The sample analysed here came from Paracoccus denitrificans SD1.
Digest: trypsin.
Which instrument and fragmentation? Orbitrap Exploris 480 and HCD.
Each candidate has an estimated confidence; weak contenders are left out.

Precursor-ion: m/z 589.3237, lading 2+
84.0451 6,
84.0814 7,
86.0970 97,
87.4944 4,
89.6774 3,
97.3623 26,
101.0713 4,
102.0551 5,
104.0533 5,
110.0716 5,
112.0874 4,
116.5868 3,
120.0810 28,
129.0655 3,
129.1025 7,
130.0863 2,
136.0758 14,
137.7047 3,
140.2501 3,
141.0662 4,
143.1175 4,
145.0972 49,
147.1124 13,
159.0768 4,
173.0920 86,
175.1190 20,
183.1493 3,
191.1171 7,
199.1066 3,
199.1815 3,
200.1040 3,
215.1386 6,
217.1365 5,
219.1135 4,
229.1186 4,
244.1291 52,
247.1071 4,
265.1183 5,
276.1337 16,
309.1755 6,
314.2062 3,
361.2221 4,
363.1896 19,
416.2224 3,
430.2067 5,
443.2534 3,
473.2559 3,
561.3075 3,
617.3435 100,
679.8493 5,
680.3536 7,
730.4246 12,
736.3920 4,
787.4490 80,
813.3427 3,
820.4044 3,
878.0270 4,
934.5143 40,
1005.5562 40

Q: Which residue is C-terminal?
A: R, arginine.

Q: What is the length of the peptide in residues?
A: Peptide length = 11 residues.

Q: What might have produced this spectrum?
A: TAAFGLPMLTR
Estimated probability: 99%

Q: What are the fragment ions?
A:
- 86.0970: imm L/I
- 104.0533: imm M
- 112.0874: imm R-NH3
- 120.0810: imm F
- 145.0972: a_2
- 173.0920: b_2
- 175.1190: y_1
- 191.1171: int. AF-CO
- 215.1386: int. LT
- 219.1135: int. AF
- 244.1291: b_3
- 276.1337: int. AFG
- 309.1755: y_5 2+
- 430.2067: b_5-H2O
- 561.3075: b_6
- 617.3435: y_5
- 730.4246: y_6
- 787.4490: y_7
- 934.5143: y_8
- 1005.5562: y_9

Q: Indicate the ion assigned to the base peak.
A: The m/z 617.3435 peak is y_5, meaning the last 5 residues (PMLTR), charge 1+.

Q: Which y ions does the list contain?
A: y1, y5, y6, y7, y8 and y9.